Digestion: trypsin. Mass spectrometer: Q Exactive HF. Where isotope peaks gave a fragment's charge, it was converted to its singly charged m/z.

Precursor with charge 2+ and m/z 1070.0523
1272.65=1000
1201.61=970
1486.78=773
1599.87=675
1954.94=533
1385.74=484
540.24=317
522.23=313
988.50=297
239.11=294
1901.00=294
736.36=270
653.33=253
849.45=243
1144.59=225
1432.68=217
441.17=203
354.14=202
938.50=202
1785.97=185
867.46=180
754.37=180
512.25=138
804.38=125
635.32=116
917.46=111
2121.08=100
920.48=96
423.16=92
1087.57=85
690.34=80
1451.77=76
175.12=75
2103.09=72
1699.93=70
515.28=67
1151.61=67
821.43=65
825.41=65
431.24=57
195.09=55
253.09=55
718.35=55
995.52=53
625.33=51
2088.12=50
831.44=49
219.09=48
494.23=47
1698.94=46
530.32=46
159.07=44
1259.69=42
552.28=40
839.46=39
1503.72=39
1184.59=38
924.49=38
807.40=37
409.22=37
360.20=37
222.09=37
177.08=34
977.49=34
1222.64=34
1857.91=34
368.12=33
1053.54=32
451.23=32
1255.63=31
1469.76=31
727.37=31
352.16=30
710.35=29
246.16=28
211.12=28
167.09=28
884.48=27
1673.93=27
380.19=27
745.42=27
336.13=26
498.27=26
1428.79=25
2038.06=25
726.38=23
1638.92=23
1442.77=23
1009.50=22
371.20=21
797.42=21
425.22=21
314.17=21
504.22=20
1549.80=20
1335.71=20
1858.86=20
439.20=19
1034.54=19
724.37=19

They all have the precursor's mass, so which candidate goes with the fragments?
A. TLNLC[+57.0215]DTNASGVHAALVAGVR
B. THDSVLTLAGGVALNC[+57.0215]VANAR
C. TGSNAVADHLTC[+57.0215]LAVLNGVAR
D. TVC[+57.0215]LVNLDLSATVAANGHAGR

Answer: B (THDSVLTLAGGVALNC[+57.0215]VANAR).

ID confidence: 0.99
Fragment ions: {"y1": 175.12, "a2": 211.12, "b2": 239.11, "y2": 246.16, "internal HD": 253.09, "b3-H2O": 336.13, "b3": 354.14, "y3": 360.20, "b4-H2O": 423.16, "y4": 431.24, "internal HDSV": 439.20, "b4": 441.17, "b10^2": 498.27, "a5": 512.25, "b5-H2O": 522.23, "b5": 540.24, "a6": 625.33, "b6-H2O": 635.32, "b6": 653.33, "y6": 690.34, "a7": 726.38, "b7-H2O": 736.36, "b7": 754.37, "y7": 804.38, "a8": 839.46, "b8-H2O": 849.45, "b8": 867.46, "y18-H2O^2": 884.48, "y8": 917.46, "b9-H2O": 920.48, "b9": 938.50, "y9": 988.50, "b10": 995.52, "y10": 1087.57, "y11": 1144.59, "b12": 1151.61, "y12-NH3": 1184.59, "y12": 1201.61, "b13": 1222.64, "y13-NH3": 1255.63, "y13": 1272.65, "y14": 1385.74, "y15-NH3": 1469.76, "y15": 1486.78, "y16": 1599.87, "y17": 1698.94, "y18": 1785.97, "y19": 1901.00, "y20": 2038.06}